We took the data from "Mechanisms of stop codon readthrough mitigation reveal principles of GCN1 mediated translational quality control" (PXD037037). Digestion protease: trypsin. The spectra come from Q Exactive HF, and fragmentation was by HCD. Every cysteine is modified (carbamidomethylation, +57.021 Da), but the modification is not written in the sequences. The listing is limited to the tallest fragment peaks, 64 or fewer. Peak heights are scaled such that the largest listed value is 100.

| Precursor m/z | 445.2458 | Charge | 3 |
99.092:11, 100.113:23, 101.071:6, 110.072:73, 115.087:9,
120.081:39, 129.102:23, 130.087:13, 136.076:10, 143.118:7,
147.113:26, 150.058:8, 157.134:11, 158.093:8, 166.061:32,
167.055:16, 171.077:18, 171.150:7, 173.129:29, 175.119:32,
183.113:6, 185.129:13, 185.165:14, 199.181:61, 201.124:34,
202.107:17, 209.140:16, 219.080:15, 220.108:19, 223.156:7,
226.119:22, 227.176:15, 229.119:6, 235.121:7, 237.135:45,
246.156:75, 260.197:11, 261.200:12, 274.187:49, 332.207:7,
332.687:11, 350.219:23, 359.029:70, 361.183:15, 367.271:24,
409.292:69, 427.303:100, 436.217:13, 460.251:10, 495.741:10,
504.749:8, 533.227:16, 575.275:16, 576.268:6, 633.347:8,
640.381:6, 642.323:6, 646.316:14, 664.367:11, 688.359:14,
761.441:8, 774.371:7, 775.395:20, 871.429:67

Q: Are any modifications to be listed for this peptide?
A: None.

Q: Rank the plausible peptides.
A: LLVHPQIGDDAR (99%)

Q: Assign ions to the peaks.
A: y2 at 246.156 | Imm-H at 110.072 | y8 at 871.429 | a2 at 199.181 | y1 at 175.119 | int(LVH) at 350.219 | y5 at 533.227 | b2 at 227.176 | y3 at 361.183 | y6 at 646.316 | y8 2+ at 436.217 | y9-H2O 2+ at 495.741 | y9 2+ at 504.749 | y1-NH3 at 158.093 | y7 at 774.371 | Imm-Q at 101.071

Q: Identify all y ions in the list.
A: y1, y2, y3, y5, y6, y7, y8 and y9.